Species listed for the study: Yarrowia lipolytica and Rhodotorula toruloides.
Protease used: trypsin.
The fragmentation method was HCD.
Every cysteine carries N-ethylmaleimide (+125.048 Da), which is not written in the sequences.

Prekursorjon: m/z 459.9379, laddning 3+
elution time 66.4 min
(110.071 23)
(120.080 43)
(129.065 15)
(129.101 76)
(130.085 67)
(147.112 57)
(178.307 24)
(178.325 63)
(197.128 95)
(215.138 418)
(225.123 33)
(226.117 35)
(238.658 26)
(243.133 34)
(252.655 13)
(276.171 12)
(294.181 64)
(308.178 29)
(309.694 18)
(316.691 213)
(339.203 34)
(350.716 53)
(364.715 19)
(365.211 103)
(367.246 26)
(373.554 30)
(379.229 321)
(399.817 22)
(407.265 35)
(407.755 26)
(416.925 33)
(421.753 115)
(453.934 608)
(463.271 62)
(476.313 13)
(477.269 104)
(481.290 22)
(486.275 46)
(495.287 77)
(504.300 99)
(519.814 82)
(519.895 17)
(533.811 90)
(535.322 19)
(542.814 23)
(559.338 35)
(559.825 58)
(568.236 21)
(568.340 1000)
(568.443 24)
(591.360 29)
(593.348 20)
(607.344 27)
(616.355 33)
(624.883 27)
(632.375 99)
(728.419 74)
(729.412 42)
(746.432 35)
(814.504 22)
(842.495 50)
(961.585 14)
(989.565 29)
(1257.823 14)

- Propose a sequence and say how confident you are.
  * ELPLRHPQLFK (firm)

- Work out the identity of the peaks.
  m/z 110.07: Imm-H
m/z 120.08: Imm-F
m/z 129.10: y1-H2O
m/z 130.09: y1-NH3
m/z 147.11: y1
m/z 215.14: a2
m/z 225.12: b2-H2O
m/z 226.12: PQ internal
m/z 243.13: b2
m/z 276.17: y2-H2O
m/z 294.18: y2
m/z 308.18: y5-NH3²⁺
m/z 316.69: y5²⁺
m/z 339.20: PQL internal
m/z 364.72: b6-H2O²⁺
m/z 367.25: PLR internal
m/z 379.23: y9³⁺
m/z 407.27: y3
m/z 416.93: y10³⁺
m/z 453.93: parent-H2O³⁺
m/z 463.27: y7²⁺
m/z 477.27: b8-H2O²⁺
m/z 486.28: b8²⁺
m/z 504.30: PLRH internal
m/z 519.81: y8²⁺
m/z 533.81: b9-H2O²⁺
m/z 535.32: y4
m/z 542.81: b9²⁺
m/z 559.83: y9-NH3²⁺
m/z 568.34: y9²⁺
m/z 591.36: b5-H2O
m/z 607.34: b10-H2O²⁺
m/z 616.36: b10²⁺
m/z 624.88: y10²⁺
m/z 632.38: y5
m/z 728.42: b6-H2O
m/z 729.41: PLRHPQ internal
m/z 746.43: b6